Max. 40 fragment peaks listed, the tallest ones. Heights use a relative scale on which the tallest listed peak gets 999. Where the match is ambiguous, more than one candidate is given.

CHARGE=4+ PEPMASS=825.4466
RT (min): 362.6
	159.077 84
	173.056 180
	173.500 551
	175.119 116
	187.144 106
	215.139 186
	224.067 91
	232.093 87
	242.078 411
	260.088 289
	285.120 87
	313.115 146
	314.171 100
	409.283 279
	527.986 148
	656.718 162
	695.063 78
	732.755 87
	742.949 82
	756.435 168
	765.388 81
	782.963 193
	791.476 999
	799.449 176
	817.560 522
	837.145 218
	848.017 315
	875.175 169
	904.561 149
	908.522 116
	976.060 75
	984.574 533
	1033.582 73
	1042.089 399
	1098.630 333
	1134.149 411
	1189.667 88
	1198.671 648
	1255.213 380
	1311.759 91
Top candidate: DGSASGTTLLEALDC(cam)ILPPTRPTDK(tmtpro)PLR [99%]
Modifications: carbamidomethylation on C15 and a TMTpro tag on K25
Molecular formula: C136[13C]7H241N37[15N]2O47S
Mass error: +0.3 ppm
Matched intensity: 90%
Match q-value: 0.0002
Source protein: Elongation factor 1-alpha 1 (Eef1a1, P10126)
Position in protein: 220-247
Peaks accounted for: internal SA = 159.077, b2 = 173.056, y1 = 175.119, internal TL-CO = 187.144, internal TL = 215.139, a3 = 232.093, b3-H2O = 242.078, b3 = 260.088, b4-H2O = 313.115, internal LEA = 314.171, y4++ = 409.283, y11+++ = 527.986, y14+++ = 656.718, y15+++ = 695.063, y16+++ = 732.755, y10++ = 742.949, y17+++ = 756.435, y11-NH3++ = 782.963, y11++ = 791.476, y18+++ = 799.449, y4 = 817.560, y19+++ = 837.145, y12++ = 848.017, y13++ = 904.561, y21+++ = 908.522, y14-NH3++ = 976.060, y14++ = 984.574, y15-NH3++ = 1033.582, y15++ = 1042.089, y16++ = 1098.630, y17++ = 1134.149, y18-H2O++ = 1189.667, y18++ = 1198.671, y19++ = 1255.213, y20++ = 1311.759

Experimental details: Derived from Mus musculus. Proteins were proteolysed with trypsin. The mass spectrometer used was Orbitrap Fusion, with HCD as the fragmentation method.